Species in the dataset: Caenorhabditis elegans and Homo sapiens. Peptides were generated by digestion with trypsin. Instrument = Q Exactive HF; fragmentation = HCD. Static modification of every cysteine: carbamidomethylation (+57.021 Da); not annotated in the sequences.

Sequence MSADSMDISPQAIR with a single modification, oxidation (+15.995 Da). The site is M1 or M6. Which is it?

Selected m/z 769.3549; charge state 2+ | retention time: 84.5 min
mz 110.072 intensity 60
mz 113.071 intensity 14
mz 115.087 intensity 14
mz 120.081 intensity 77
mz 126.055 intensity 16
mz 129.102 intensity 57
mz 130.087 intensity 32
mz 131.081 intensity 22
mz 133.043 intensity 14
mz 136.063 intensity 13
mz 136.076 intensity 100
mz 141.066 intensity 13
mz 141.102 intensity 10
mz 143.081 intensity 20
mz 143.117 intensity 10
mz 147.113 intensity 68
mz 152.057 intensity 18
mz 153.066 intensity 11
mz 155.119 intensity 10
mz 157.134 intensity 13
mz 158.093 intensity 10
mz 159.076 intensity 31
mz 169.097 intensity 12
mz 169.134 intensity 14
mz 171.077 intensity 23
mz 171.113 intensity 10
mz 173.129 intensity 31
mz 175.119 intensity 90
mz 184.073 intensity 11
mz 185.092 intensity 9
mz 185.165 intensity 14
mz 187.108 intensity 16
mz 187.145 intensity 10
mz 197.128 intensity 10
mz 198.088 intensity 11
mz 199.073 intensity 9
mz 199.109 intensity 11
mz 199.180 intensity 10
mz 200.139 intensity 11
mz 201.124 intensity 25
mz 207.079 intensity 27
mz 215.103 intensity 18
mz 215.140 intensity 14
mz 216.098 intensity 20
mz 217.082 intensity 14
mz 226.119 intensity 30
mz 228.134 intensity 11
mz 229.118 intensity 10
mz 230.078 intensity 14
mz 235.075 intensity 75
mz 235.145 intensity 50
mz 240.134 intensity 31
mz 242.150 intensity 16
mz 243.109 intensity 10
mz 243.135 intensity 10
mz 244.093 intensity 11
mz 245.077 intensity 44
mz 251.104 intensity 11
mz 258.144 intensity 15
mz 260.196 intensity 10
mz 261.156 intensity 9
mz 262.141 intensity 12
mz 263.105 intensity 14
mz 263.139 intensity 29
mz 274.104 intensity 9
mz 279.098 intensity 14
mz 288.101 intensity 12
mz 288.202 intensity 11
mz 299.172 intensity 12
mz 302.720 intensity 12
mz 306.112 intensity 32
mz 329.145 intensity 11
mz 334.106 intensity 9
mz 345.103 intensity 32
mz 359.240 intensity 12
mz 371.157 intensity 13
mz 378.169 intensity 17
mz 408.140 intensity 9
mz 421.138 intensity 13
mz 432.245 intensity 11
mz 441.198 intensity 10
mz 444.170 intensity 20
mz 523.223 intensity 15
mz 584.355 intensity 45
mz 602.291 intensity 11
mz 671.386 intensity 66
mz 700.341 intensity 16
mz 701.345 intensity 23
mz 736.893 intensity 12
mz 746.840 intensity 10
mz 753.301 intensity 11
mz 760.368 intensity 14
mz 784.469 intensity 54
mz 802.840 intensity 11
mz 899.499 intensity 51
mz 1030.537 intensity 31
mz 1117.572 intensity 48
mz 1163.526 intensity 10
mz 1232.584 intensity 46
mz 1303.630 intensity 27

Compatible with b(2) at 235.075, y(10) at 1117.572 and y(11) at 1232.584: M1. Not compatible: M6. The modification is located at M1, i.e. M[Oxidation]SADSMDISPQAIR.

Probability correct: 0.99
Matched peaks:
158.093,y(1)-NH3
171.077,b(2)-CH4SO
175.119,y(1)
207.079,a(2)
235.075,b(2)
274.104,internal-SAD
288.101,b(3)-H2O
288.202,y(2)
306.112,b(3)
334.106,internal-DSM
359.240,y(3)
421.138,b(4)
444.170,b(5)-CH4SO
584.355,y(5)
671.386,y(6)
784.469,y(7)
899.499,y(8)
1030.537,y(9)
1117.572,y(10)
1232.584,y(11)
1303.630,y(12)